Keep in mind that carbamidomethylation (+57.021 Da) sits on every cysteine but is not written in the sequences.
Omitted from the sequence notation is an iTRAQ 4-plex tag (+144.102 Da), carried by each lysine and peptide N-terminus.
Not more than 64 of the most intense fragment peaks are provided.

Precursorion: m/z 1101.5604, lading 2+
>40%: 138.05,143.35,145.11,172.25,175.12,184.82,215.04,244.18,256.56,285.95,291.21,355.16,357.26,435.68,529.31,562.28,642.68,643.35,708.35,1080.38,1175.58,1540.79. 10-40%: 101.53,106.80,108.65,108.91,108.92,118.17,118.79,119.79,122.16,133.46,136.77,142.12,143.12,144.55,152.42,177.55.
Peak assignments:
mz,ion
145.11,intact tag
244.18,b1
291.21,y1
355.16,PEQ internal
357.26,b2
529.31,b4
562.28,y3-NH3
643.35,b5
708.35,y4
1175.58,y8
Match: VIGDNPWTPEQLEQCK (confidence 90%)
Mods: only the fixed ones
Precursor mass error: +1.5 ppm
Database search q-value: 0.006
Protein: Proteasome adapter and scaffold protein ECM29 (Ecpas, Q6PDI5)
Protein's organism: Mus musculus
Precursor neutral mass: 2201.106 Da
Stretches of unproven order: G3-D4, P6-T8, P9-L12, E13-C15

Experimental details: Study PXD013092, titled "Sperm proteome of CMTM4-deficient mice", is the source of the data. Origin (species): Mus musculus. The sample: material: sperm; itraq mix: Cmtm4 knockout and wild type. Enzymatic digestion was performed using trypsin. The mass spectrometer used for acquisition was Q Exactive.